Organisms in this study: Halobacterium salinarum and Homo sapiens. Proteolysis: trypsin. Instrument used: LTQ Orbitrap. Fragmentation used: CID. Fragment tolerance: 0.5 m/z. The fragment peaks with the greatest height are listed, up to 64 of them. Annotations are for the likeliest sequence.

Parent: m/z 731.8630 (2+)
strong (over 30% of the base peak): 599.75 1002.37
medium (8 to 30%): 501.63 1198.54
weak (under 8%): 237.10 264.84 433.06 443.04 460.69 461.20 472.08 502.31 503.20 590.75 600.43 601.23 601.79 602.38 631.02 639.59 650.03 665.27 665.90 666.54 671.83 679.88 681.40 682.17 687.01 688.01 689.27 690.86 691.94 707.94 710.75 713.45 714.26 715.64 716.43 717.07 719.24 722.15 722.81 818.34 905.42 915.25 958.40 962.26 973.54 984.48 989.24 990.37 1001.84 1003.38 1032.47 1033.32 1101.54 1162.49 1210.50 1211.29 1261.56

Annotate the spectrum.
y6+: 602.38
y7+: 689.27
y10+: 1002.37
y10++: 501.63
y11+: 1101.54
y12+: 1198.54
y12++: 599.75
b4+: 461.20
b9+: 962.26
y12-H2O++: 590.75
a2+: 237.10
p-H2O++: 722.81
y10+ isotope: 1003.38

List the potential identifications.
1. TYPVPSESTPGTAR: 99%